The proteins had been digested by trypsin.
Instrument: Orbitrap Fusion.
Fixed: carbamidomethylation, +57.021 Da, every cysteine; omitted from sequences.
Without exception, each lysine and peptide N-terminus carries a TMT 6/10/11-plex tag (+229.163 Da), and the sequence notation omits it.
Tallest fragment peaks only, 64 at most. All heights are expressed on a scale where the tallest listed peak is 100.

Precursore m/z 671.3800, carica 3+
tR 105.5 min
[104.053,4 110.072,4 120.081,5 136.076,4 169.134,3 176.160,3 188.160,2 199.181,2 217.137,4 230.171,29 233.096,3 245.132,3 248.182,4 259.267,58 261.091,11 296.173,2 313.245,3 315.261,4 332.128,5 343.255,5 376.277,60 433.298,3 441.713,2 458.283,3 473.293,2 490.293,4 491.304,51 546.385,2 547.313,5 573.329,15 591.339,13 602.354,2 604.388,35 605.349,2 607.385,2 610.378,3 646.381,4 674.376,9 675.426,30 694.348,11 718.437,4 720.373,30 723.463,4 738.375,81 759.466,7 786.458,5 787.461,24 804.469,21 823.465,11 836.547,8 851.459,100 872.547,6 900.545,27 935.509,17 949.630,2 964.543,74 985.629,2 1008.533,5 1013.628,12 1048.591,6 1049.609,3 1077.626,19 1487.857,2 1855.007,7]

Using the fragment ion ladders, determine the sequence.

With a charge of 3+, the precursor at m/z 671.3800 amounts to 2011.118 Da as a neutral molecule.

y-ion series, C-terminus onward, starting at 19.018 (water plus a proton):
y1 376.277: +357.259 = K(+229.16)
y2 491.304: +115.027 = D
y3 604.388: +113.084 = L/I
y4 675.426: +71.038 = A
y5 804.469: +129.043 = E
y6 935.509: +131.040 = M
y7 1048.591: +113.082 = L/I
What remains between the final y ion and the whole peptide (MH+)? 963.53 = an unresolved gap

b ladder, starting at 1.007 for a proton, read from the N-terminus:
b1 343.255: +342.248 = L/I with the terminal +229.16
b2 490.293: +147.038 = M(+15.99)
b3 591.339: +101.046 = T
b4 738.375: +147.036 = M(+15.99)
b5 851.459: +113.084 = L/I
b6 964.543: +113.084 = L/I
b7 1077.626: +113.083 = L/I

For the matched peptide, IM[Oxidation]TM[Oxidation]LLIMEALDK, the calculated mass is 2011.117 Da. Note that the steps do not separate L from I.

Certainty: confident, 99%
Ion assignments:
* 104.05 = Imm-M
* 217.14 = int. IM-CO
* 230.17 = intact tag
* 233.10 = int. ME-CO
* 245.13 = int. IM
* 261.09 = int. ME
* 315.26 = a(1)
* 332.13 = int. MEA
* 343.26 = b(1)
* 376.28 = y(1)
* 473.29 = y(2)-H2O
* 490.29 = b(2)
* 491.30 = y(2)
* 573.33 = b(3)-H2O
* 591.34 = b(3)
* 604.39 = y(3)
* 674.38 = b(4)-CH4SO
* 675.43 = y(4)
* 738.38 = b(4)
* 786.46 = y(5)-H2O
* 787.46 = b(5)-CH4SO
* 804.47 = y(5)
* 823.47 = a(5)
* 851.46 = b(5)
* 900.55 = b(6)-CH4SO
* 935.51 = y(6)
* 964.54 = b(6)
* 1013.63 = b(7)-CH4SO
* 1048.59 = y(7)
* 1077.63 = b(7)